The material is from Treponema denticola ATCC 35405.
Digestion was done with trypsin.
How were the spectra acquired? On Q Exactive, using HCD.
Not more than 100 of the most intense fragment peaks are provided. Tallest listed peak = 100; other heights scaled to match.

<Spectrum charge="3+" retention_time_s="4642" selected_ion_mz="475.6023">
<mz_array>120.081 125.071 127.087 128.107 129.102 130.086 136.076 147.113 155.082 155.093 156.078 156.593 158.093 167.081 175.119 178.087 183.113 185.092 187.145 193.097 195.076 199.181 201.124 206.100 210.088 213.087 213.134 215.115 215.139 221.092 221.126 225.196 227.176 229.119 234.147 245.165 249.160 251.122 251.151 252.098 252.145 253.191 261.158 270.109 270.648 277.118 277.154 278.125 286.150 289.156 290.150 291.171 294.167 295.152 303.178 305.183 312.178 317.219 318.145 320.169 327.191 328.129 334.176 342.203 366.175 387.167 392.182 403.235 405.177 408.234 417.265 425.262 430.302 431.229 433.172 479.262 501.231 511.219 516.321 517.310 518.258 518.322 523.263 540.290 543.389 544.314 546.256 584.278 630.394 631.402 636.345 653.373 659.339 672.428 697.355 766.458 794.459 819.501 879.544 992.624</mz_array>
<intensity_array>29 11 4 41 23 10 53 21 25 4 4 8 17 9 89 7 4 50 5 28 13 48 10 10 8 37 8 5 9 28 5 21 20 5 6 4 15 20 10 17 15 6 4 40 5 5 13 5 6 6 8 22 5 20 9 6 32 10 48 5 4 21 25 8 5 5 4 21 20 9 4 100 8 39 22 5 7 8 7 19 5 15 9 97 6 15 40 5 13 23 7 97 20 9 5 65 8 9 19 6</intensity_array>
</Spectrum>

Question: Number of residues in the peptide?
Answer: Residues: 12.

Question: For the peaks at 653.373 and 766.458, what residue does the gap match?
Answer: The peaks are 113.085 apart, matching leucine or isoleucine (L/I) with residue mass 113.084.

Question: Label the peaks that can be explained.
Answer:
175.119  y1+
312.178  y2+
156.593  y2++
425.262  y3+
213.134  y3++
540.290  y4+
270.648  y4++
653.373  y5+
327.191  y5++
766.458  y6+
879.544  y7+
992.624  y8+
213.087  b2+
270.109  b3+
433.172  b4+
546.256  b5+
659.339  b6+
158.093  y1-NH3+
294.167  y2-H2O+
295.152  y2-NH3+
408.234  y3-NH3+
523.263  y4-NH3+
636.345  y5-NH3+
195.076  b2-H2O+
252.098  b3-H2O+
185.092  a2+
405.177  a4+
518.258  a5+
127.087  PG-CO internal
155.082  PG internal
193.097  GY-CO internal
199.181  LI-CO internal
201.124  LD-CO internal
221.092  GY internal
227.176  LI internal
229.119  LD internal
249.160  YL-CO internal
251.151  IH internal
277.154  YL internal
318.145  PGY internal
334.176  GYL internal
342.203  ILD internal
366.175  DIH internal
431.229  PGYL internal
479.262  LDIH internal
544.314  PGYLI internal
136.076  Imm-Y

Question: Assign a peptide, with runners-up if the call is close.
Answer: {"DPGYLIILDIHR": "98%"}
Probably mixed in: MFEILGIK [z=2] - y1+ 147.113, y3+ 317.219, y4+ 430.302, y5+ 543.389, y6+ 672.428, y7+ 819.501